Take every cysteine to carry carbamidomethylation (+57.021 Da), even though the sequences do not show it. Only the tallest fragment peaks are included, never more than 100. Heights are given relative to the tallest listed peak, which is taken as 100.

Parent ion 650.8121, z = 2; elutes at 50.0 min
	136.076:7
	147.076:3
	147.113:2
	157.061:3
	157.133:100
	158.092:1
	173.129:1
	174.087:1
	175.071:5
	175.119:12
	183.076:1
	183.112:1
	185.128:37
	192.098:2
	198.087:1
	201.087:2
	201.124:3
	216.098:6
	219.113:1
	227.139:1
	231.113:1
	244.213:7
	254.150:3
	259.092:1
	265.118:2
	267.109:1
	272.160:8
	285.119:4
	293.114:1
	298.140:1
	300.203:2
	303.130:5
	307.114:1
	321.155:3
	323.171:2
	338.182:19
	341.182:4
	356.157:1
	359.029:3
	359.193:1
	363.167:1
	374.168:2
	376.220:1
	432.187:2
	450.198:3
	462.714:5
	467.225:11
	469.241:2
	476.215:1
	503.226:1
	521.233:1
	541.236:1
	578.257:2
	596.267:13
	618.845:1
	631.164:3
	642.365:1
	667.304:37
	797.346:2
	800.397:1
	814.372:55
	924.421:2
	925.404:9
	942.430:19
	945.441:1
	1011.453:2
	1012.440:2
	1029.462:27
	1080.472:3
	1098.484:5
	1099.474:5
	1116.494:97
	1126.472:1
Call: AISSQFAEEYR, almost certain
Elemental formula: C57H85N15O20
Monoisotopic mass: 1299.6095 Da
Cleavages seen: 9 of 10
Order not fixed by the main ion series: A1-I2
Fragment assignments: Imm-Y (136.076); internal SS-CO (147.076); internal SS-H2O (157.061); a2 (157.133); y1-NH3 (158.092); internal IS-CO (173.129); internal SS (175.071); y1 (175.119); internal AE-H2O (183.076); internal IS-H2O (183.112); b2 (185.128); internal SQ-H2O (198.087); internal AE (201.087); internal IS (201.124); internal SQ (216.098); internal FA (219.113); b3-H2O (254.150); internal EE (259.092); internal EY-CO (265.118); b3 (272.160); internal SSQ-H2O (285.119); internal EY (293.114); internal SSQ (303.130); y2-NH3 (321.155); y2 (338.182); b4-H2O (341.182); b4 (359.193); internal SQF (363.167); y3-NH3 (450.198); y7-H2O++ (462.714); y3 (467.225); b5-H2O (469.241); internal QFAE (476.215); y4-H2O (578.257); y4 (596.267); y5 (667.304); y6-NH3 (797.346); y6 (814.372); y7-H2O (924.421); y7-NH3 (925.404); y7 (942.430); y8-H2O (1011.453); y8-NH3 (1012.440); y8 (1029.462); y9-H2O (1098.484); y9-NH3 (1099.474); y9 (1116.494)

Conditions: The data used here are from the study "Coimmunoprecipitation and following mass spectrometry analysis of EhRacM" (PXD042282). Sample organism: Entamoeba histolytica HM-1:IMSS. Experimental condition: strain: HM-1:IMSS; material: trophozoites; genotype: HA-EhRacM overexpression; treatment: DSP crosslinking; medium: BIS medium; extract: anti-HA co-immunoprecipitation eluate. Proteolytic enzyme: trypsin. The mass spectrometer was Orbitrap Fusion Lumos.